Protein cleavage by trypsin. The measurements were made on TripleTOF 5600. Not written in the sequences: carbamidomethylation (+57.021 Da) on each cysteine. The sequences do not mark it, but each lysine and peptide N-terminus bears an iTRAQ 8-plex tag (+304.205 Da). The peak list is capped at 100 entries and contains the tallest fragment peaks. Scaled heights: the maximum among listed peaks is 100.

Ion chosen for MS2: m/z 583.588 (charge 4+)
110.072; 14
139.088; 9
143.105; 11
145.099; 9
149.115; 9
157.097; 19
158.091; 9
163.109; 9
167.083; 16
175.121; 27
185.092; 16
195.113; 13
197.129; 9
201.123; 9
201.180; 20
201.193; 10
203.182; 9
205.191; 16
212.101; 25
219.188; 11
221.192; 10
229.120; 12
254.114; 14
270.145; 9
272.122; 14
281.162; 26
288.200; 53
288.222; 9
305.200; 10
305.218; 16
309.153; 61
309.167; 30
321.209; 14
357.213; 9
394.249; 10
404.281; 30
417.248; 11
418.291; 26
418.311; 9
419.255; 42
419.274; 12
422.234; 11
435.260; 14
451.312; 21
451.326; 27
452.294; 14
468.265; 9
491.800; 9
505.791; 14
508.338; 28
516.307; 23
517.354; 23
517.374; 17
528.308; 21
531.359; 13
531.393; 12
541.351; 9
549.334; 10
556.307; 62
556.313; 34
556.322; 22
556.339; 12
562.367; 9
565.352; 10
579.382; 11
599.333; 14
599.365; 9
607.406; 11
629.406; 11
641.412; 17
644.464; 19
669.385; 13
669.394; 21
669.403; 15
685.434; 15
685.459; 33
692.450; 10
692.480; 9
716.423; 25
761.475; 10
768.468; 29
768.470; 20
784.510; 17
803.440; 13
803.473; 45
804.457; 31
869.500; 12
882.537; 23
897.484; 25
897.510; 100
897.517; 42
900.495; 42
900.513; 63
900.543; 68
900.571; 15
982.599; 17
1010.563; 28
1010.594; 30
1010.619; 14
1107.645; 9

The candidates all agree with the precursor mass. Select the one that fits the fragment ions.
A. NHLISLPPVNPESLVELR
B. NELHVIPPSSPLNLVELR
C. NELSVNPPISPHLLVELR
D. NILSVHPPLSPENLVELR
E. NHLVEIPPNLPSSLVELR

(E)
Matches among the b and y ions: 13 for A, 10 for B, 6 for C, 7 for D and 16 for E.

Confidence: very high
Peak identities: imm. H = 110.07 | y1-NH3+ = 158.09 | y1+ = 175.12 | int(PSS-H2O) = 254.11 | b2-NH3++ = 270.15 | int(PSS) = 272.12 | y2+ = 288.20 | int(PPN) = 309.15 | y3+ = 417.25 | b1+ = 419.26 | b6++ = 505.79 | y4+ = 516.31 | b2+ = 556.31 | y5+ = 629.41 | a3+ = 641.41 | b3+ = 669.40 | y6+ = 716.42 | b4+ = 768.47 | y7+ = 803.47 | b5+ = 897.51 | y8+ = 900.51 | a6+ = 982.60 | b6+ = 1010.59 | b7+ = 1107.65